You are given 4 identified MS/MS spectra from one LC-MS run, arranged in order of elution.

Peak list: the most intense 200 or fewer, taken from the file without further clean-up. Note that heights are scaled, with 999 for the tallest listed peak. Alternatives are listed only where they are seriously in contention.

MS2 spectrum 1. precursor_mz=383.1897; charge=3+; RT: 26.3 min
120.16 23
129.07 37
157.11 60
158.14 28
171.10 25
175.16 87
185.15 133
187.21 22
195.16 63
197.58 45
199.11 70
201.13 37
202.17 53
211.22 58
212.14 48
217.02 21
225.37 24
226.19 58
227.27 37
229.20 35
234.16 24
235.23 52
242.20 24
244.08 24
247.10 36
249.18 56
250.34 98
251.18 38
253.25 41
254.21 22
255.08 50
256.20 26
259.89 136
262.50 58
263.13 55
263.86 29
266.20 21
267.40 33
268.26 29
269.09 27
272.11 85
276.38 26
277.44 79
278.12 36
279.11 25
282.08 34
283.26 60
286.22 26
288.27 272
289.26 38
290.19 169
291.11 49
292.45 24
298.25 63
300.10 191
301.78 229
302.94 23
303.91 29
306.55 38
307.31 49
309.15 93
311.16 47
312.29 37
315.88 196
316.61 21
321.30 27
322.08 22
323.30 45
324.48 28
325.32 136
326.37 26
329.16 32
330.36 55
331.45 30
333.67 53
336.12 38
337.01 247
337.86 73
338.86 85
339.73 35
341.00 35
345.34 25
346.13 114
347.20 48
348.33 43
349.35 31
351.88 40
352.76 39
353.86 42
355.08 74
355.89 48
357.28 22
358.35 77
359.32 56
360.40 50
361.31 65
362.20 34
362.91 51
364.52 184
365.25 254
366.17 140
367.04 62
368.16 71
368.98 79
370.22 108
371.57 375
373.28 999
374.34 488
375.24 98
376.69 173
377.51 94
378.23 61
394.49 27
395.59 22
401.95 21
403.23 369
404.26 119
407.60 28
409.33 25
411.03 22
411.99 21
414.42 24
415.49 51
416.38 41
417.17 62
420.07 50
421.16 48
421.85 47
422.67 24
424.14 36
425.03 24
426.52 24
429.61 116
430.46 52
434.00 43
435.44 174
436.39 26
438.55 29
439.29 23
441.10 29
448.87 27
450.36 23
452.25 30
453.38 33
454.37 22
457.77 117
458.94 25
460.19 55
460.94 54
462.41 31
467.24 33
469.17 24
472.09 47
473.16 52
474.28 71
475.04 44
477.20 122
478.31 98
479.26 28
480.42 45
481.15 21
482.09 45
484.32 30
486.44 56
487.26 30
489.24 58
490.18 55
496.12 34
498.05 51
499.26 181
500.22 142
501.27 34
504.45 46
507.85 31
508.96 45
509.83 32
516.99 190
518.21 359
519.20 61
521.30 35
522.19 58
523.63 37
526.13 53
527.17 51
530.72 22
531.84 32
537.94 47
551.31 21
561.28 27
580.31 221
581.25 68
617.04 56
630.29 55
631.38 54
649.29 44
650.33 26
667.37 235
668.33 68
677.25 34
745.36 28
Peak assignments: 175.16 -> y1+, 250.34 -> b4++, 259.89 -> y4++, 272.11 -> b2+, 290.19 -> y2+, 315.88 -> b5++, 325.32 -> y5++, 373.28 -> b6++, 403.23 -> y3+, 404.26 -> y3+ M+1, 429.61 -> b7++ or y7-H2O++, 499.26 -> b4+, 516.99 -> y8++, 518.21 -> y4+, 519.20 -> y4+ M+1
Interpretation: DRLNMDLDR (secure)
Molecular formula: C45H78N16O17S
Stretches of unproven order: L3-N4

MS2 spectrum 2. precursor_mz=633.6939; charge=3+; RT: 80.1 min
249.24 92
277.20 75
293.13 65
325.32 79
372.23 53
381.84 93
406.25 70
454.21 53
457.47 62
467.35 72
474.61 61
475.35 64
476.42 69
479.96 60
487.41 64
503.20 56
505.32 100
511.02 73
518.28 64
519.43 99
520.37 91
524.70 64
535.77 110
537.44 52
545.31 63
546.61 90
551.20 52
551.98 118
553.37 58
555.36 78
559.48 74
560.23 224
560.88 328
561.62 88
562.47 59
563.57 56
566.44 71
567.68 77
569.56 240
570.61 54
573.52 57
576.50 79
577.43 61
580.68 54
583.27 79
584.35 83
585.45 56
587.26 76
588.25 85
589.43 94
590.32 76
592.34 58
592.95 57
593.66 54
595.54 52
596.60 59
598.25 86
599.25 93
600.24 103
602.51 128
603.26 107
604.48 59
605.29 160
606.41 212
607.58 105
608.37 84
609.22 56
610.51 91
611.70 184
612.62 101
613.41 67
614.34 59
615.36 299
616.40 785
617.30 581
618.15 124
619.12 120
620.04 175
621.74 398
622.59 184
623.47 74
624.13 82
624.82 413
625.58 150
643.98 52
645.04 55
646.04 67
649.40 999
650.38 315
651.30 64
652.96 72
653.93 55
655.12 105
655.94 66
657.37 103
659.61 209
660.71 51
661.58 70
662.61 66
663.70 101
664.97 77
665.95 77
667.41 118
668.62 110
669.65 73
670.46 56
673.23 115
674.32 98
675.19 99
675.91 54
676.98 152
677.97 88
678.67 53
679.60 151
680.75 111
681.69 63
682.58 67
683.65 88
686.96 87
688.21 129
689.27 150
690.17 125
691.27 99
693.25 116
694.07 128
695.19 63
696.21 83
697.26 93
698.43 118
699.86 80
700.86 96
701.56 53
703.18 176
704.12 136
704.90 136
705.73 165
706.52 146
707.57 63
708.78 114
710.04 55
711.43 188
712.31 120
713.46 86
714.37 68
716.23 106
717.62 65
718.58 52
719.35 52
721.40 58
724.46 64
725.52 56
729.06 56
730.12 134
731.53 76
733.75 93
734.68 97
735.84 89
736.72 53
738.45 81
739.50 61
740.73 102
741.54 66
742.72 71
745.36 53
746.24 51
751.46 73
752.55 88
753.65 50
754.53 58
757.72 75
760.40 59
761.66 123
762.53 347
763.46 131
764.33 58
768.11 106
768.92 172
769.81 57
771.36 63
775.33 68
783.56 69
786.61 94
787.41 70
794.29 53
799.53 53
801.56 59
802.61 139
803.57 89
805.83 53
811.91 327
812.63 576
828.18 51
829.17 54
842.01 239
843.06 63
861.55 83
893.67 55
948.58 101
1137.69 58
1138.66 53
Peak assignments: 249.24 -> a2+, 277.20 -> b2+, 569.56 -> b10++, 605.29 -> b5+, 649.40 -> y5+, 650.38 -> y5+ M+1, 704.90 -> y12++, 761.66 -> y13++, 762.53 -> y6+, 763.46 -> y6+ M+1, 811.91 -> y14++, 861.55 -> y7+, 948.58 -> y8+, 1137.69 -> b10+, 1138.66 -> b10+ M+1
Interpretation: LYTINKFASVLPEYLK (secure)
Molecular formula: C92H143N19O24
Stretches of unproven order: L1-Y2, K6-A8, P12-K16

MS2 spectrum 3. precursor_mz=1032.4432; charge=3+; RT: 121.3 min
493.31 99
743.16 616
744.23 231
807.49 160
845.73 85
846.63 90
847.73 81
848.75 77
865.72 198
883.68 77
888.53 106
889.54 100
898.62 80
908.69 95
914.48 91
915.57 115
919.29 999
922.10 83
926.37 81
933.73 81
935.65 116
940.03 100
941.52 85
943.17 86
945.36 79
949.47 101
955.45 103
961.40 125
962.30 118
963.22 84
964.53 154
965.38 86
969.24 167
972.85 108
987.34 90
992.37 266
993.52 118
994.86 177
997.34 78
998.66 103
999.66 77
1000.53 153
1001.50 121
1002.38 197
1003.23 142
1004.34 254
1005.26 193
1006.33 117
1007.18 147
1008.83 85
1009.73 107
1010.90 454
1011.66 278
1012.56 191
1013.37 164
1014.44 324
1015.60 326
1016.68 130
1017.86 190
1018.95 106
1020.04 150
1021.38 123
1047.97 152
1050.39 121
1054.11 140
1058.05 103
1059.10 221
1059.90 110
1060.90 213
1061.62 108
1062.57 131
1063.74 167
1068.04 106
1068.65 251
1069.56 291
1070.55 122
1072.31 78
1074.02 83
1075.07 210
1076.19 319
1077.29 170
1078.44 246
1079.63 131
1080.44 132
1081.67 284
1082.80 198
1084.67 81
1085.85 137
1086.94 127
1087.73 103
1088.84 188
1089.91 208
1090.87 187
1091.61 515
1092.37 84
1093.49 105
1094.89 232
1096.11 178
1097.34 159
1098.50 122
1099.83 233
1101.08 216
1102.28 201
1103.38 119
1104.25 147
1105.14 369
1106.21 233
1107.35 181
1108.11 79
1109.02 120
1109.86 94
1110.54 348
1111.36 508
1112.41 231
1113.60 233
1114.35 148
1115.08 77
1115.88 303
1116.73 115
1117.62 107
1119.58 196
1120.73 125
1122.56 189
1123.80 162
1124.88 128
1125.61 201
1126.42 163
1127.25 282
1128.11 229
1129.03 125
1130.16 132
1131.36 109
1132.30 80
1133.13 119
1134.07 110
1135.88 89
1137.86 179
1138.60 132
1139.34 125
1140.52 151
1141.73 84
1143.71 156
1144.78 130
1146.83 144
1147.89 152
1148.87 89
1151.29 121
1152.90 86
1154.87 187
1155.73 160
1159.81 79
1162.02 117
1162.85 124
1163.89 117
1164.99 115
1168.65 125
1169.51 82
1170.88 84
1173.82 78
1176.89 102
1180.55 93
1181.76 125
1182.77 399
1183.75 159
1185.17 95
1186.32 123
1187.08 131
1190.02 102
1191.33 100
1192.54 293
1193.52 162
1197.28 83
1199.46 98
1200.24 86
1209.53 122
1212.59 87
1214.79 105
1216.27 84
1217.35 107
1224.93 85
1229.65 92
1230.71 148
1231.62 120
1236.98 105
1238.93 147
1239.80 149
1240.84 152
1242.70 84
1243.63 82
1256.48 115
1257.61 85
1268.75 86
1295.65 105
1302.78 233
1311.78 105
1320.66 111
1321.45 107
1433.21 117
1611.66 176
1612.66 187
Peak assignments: 493.31 -> y4+, 743.16 -> y14++, 807.49 -> y7+, 888.53 -> y17++, 961.40 -> b9+, 1010.90 -> y19++, 1014.44 -> b19++, 1068.65 -> y10+, 1125.61 -> y21++, 1320.66 -> b12+, 1611.66 -> b15+, 1612.66 -> b15+ M+1
Interpretation: NGEEGMDIDDPFSGFPMGMGGFTNVNFGR (probable)
Molecular formula: C133H191N35O45S3
Stretches of unproven order: N1-I8, P11-F12, S13-F15, P16-M19, G20-F22, T23-V25, N26-R29

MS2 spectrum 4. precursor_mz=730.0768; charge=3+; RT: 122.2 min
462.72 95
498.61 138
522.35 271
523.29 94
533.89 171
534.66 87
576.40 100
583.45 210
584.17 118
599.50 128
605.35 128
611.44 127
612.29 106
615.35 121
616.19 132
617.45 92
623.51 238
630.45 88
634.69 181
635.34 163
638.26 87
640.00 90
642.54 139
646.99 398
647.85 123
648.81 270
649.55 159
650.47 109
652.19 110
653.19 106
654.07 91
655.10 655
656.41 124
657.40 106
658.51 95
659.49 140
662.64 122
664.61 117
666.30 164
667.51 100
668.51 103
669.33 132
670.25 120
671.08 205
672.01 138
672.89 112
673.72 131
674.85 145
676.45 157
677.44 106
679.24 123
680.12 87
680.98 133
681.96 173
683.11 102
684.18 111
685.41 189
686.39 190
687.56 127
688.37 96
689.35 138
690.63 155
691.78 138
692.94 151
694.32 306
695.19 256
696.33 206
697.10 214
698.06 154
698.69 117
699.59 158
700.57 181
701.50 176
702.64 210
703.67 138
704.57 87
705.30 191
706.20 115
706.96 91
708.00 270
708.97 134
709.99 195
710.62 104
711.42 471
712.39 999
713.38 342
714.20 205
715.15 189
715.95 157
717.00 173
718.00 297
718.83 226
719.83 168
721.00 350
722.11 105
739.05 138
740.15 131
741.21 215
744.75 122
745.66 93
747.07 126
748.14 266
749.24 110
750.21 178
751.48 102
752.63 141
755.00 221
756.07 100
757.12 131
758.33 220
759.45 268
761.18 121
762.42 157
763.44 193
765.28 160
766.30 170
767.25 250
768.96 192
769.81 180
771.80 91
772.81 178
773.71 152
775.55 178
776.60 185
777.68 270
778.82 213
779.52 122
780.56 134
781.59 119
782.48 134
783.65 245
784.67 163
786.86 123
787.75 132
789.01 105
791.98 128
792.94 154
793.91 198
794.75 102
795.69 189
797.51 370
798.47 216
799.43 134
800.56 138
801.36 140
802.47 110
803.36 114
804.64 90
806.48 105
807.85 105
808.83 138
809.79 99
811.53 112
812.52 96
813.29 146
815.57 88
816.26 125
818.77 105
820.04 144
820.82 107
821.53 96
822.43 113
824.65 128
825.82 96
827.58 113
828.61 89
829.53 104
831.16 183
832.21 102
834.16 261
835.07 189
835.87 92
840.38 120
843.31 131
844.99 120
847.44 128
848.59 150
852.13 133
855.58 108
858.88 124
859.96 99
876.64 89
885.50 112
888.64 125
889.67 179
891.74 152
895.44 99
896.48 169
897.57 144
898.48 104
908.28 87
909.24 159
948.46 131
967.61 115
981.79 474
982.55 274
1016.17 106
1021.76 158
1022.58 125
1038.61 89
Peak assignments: 522.35 -> y4+, 523.29 -> y4+ M+1, 623.51 -> y5+, 646.99 -> b14++, 694.32 -> y6+, 797.51 -> y7+, 798.47 -> y7+ M+1, 896.48 -> y8+, 967.61 -> y9+, 981.79 -> y20++, 1038.61 -> y10+
Interpretation: IIPAVASTNAVIAAVCATEVFK (probable)

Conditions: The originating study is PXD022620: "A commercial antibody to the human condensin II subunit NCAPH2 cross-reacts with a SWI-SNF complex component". Sample organism: Homo sapiens. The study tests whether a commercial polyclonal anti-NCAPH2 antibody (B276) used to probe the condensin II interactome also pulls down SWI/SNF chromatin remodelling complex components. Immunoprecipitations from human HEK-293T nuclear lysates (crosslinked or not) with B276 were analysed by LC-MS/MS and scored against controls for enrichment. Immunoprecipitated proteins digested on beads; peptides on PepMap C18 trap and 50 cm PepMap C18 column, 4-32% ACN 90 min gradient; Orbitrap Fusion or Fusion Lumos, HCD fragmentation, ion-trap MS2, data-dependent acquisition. Sample conditions: extract: on-bead tryptic digest of immunoprecipitate; method: Orbitrap Fusion Lumos, 50 cm C18 column. Digest: trypsin. The experiment used CID for fragmentation. MS2 resolution: low (0.5 m/z tolerance).